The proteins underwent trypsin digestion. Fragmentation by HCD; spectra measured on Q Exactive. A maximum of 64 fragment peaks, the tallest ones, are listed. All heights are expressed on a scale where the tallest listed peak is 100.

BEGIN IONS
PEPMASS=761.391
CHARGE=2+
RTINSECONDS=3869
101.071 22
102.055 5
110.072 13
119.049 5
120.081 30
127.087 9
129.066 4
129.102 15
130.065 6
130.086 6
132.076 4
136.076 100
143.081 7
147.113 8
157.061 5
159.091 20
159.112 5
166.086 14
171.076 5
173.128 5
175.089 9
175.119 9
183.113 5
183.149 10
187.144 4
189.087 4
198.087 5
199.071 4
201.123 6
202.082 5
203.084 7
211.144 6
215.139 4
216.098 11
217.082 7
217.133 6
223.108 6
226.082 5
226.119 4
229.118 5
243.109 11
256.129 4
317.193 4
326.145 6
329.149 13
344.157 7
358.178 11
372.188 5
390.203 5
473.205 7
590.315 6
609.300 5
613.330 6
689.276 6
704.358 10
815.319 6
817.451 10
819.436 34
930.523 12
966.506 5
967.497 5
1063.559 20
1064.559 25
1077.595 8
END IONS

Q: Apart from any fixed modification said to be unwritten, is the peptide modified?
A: None.

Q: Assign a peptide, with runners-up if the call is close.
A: AMNQFLLNTVQDK (prob. 0.99)

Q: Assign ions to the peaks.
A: {"immonium F": 120.081, "immonium Q": 101.071, "y1-H2O": 129.102, "y8": 930.523, "y6": 704.358, "y7": 817.451, "a2": 175.089, "y1": 147.113, "y9": 1077.595, "b2": 203.084, "y1-NH3": 130.086, "y5": 590.315, "y3-H2O": 372.188, "y3": 390.203}

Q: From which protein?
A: Interferon-related developmental regulator 1 (Ifrd1, Q9VQI5), residues 136 to 148.

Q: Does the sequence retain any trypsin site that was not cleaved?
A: No, none.

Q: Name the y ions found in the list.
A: y1, y3, y5, y6, y7, y8 and y9.